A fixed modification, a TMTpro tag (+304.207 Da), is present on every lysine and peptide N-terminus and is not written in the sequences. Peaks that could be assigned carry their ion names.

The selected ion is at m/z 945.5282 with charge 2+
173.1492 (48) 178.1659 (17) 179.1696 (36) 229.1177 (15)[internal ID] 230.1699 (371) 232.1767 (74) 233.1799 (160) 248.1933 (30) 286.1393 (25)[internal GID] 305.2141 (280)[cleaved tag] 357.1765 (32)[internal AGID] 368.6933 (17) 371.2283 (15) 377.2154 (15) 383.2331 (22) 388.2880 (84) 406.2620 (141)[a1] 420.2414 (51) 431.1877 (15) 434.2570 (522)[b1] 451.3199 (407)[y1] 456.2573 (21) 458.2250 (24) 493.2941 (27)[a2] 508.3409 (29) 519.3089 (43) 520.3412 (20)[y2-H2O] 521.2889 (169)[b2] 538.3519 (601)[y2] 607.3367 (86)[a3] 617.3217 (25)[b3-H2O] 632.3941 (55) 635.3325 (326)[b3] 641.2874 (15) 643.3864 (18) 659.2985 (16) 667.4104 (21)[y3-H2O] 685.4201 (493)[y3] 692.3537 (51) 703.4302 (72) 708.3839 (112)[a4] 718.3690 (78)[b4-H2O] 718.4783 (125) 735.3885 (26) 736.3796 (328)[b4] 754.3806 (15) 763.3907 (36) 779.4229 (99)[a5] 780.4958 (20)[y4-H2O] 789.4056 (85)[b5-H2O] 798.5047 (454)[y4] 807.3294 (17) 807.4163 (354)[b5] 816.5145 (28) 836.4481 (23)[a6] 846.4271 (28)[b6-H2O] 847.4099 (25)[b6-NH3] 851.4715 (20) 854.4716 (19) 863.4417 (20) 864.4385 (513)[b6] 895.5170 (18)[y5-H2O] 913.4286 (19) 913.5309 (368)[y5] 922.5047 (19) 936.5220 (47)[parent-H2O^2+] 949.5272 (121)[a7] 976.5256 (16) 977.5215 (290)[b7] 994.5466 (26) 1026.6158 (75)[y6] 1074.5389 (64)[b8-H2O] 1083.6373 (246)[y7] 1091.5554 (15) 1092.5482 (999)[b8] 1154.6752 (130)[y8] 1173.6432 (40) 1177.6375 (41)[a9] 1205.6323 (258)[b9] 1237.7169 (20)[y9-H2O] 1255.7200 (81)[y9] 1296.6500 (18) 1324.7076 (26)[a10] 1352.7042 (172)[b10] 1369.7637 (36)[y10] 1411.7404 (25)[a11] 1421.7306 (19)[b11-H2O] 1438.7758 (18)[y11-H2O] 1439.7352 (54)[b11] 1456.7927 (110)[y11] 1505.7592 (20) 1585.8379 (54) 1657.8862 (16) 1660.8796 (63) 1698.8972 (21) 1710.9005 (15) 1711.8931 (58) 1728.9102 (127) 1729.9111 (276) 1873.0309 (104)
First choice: ESNTAGIDIFSK
Est. probability: 0.99
Modified residues: only the fixed ones; Monoisotopic mass: 1889.0391 Da; Precursor error: +1.4 ppm; Backbone bonds with an ion: 11 of 11; Protein: Chloride intracellular channel protein 5 (Clic5, Q8BXK9); Location: 110-121; Species: Mus musculus; Neutral mass: 1889.042 Da; Order not fixed by the main ion series: none

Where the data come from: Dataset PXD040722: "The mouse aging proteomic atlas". Sample: Mus musculus. Conditions of this sample: strain: C57BL/6J; genotype: wild type; mixed in run: ages 6, 15, 24 and 30 months. Proteins were cut into peptides with trypsin. Mass spectrometer: Orbitrap Fusion Lumos.